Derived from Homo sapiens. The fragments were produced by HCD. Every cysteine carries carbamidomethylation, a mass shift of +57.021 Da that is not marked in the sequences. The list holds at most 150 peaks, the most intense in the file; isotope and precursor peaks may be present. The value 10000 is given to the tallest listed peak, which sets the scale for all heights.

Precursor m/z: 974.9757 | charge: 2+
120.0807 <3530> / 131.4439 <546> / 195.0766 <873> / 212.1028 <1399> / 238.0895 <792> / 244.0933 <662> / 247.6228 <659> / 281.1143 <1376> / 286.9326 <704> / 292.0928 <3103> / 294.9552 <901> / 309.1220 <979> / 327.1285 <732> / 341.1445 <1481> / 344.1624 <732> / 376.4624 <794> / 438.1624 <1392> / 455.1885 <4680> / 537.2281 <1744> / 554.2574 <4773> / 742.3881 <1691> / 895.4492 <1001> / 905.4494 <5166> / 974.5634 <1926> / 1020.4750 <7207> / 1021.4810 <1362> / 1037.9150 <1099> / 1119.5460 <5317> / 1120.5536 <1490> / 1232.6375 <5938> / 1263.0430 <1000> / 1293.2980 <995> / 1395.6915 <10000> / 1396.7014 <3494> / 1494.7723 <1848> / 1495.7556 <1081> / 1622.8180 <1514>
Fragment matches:
* 195.0766 = b(2)-NH3
* 212.1028 = b(2)
* 244.0933 = internal DQ
* 309.1220 = b(3)-H2O
* 327.1285 = b(3)
* 341.1445 = internal PDQ
* 438.1624 = b(4)-NH3
* 455.1885 = b(4)
* 537.2281 = b(5)-NH3
* 554.2574 = b(5)
* 742.3881 = y(6)
* 905.4494 = y(7)
* 1020.4750 = y(8)
* 1021.4810 = y(8) iso1
* 1119.5460 = y(9)
* 1120.5536 = y(9) iso1
* 1232.6375 = y(10)
* 1395.6915 = y(11)
* 1396.7014 = y(11) iso1
* 1494.7723 = y(12)
* 1622.8180 = y(13)
Best match: NPDQVYLVDYGLAYRY
Probability correct: 0.99
Lower-ranked matches: -
Mods: none
Cleavages seen: 9 of 15
Protein's organism: Homo sapiens
Neutral mass: 1947.937 Da